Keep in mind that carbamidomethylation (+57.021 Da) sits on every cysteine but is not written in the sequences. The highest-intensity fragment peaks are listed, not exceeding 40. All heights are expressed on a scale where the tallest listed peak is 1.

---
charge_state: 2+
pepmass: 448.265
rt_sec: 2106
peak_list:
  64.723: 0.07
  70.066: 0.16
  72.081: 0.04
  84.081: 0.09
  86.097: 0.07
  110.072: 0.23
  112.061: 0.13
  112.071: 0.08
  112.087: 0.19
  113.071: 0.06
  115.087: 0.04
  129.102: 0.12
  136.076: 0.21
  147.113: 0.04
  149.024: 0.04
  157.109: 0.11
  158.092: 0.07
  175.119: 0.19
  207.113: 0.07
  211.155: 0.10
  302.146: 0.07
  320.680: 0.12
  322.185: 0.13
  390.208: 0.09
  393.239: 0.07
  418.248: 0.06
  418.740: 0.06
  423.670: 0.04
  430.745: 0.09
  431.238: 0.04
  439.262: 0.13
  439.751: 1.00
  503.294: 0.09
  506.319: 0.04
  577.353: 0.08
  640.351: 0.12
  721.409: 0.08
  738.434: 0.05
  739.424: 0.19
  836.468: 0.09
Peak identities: 72.081 is imm V | 86.097 is imm L/I | 110.072 is imm H | 112.087 is imm R-NH3 | 157.109 is y1-H2O | 158.092 is y1-NH3 | 175.119 is y1 | 302.146 is y3-NH3 | 320.680 is y6^2 | 322.185 is internal-HLA | 390.208 is y4 | 393.239 is b3 | 439.262 is precursor-H2O^2 | 439.751 is precursor-NH3^2 | 503.294 is y5 | 506.319 is b4 | 577.353 is b5 | 640.351 is y6 | 721.409 is b7 | 739.424 is y7
First choice: RVHLASGR (prob. 99%)
Molecular formula: C37H66N16O10
Matched intensity: 65%
Cleavages seen: 6 of 7
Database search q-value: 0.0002
Measured neutral mass: 894.515 Da

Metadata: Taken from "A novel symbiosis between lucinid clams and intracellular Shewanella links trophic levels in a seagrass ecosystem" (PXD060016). Metaproteomic study of gill tissue from the lucinid clam Loripes orbiculatus collected in intertidal seagrass meadows at two sites, characterising the sulfur-oxidizing symbiont and a novel intracellular Shewanella symbiont. Twenty specimens (10 per site) were analysed. Recorded for this sample: organism: Loripes orbiculatus with symbionts (Candidatus Thiodiazotropha taylori, Shewanella sp.); material: gill tissue; setting: intertidal seagrass sediment. enzyme=trypsin. Instrument: Q Exactive HF (fragmentation by HCD).